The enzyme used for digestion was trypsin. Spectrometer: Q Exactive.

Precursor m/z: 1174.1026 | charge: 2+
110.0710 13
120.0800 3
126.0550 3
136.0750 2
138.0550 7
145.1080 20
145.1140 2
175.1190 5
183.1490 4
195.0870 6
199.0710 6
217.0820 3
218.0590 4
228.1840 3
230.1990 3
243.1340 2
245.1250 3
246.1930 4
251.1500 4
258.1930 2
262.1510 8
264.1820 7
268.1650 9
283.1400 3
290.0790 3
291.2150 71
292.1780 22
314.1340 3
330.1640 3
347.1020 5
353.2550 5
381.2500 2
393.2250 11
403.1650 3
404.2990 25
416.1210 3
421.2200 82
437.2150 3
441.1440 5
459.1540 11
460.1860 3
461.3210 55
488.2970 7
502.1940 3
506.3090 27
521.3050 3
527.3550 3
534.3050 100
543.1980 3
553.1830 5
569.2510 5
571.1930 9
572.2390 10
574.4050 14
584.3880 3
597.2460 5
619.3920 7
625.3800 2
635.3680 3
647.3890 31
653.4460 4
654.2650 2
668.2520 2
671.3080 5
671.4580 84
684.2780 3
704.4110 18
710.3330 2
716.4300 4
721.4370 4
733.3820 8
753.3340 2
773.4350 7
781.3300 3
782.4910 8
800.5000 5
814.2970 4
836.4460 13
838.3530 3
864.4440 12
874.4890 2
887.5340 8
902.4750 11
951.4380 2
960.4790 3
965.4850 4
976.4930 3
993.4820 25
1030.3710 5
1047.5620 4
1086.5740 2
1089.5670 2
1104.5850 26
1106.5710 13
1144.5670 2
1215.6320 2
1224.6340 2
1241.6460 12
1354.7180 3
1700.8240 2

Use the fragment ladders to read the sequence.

Precursor: m/z 1174.1026; charge: 2+; neutral mass: 2346.191 Da.

y ions read from the C-terminal end; the starting point is water plus a proton (19.018):
y1 291.2150: +272.1972 = K(+144.10)
y2 404.2990: +113.0840 = L/I
y3 461.3210: +57.0220 = G
y4 574.4050: +113.0840 = L/I
y5 671.4580: +97.0530 = P
y6 800.5000: +129.0420 = E
y7 887.5340: +87.0340 = S
y8 1047.5620: +160.0280 = C(+57.02)
y9 1104.5850: +57.0230 = G
y10 1241.6460: +137.0610 = H
y11 1354.7180: +113.0720 = L/I
y? 1700.8240: +346.1060 = a gap that could be C(+57.02) + W
Difference between MH+ and the last y ion: 646.37 = a gap that this step does not resolve

Reading from the N-terminal end, the b series starts at a proton (1.007):
b1 292.1780: +291.1707 = F with the terminal +144.10
b2 421.2200: +129.0420 = E
b3 534.3050: +113.0850 = L/I
b4 647.3890: +113.0840 = L/I
b5 704.4110: +57.0220 = G
b6 864.4440: +160.0330 = C(+57.02)
b7 993.4820: +129.0380 = E
b8 1106.5710: +113.0890 = L/I

The assignment is [iTRAQ4plex]-FELLGC[Carbamidomethyl]ELHGC[Carbamidomethyl]SEPLGLK[iTRAQ4plex], and calculation gives its mass as 2346.196 Da. These steps cannot tell L from I.

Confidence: 99%
Interpreted peaks: 534.31 = b3 | 671.46 = y5 | 421.22 = b2 | 291.22 = y1 | 461.32 = y3 | 647.39 = b4 | 506.31 = a3 | 1104.59 = y9 | 993.48 = b7 | 404.30 = y2 | 292.18 = b1 | 145.11 = whole tag | 704.41 = b5 | 574.41 = y4 | 836.45 = a6 | 110.07 = H immonium | 1106.57 = b8 | 1241.65 = y10 | 864.44 = b6 | 393.23 = a2 | 268.17 = int(PLG) | 733.38 = y12-H2O^2 | 887.53 = y7 | 782.49 = y6-H2O | 264.18 = a1 | 619.39 = a4 | 195.09 = int(HG) | 199.07 = int(SE-H2O) | 800.50 = y6 | 347.10 = int(GC[Carbamidomethyl]E) | 251.15 = int(LH) | 1047.56 = y8 | 218.06 = int(GC[Carbamidomethyl]) | 965.49 = a7 | 460.19 = int(LGC[Carbamidomethyl]E) | 437.22 = int(ELHG) | 314.13 = int(SEP) | 403.17 = int(C[Carbamidomethyl]EL) | 217.08 = int(SE) | 290.08 = int(C[Carbamidomethyl]E) | 1354.72 = y11 | 120.08 = F immonium | 381.25 = int(PLGL) | 1086.57 = y9-H2O | 1700.82 = y14 | 243.13 = int(EL)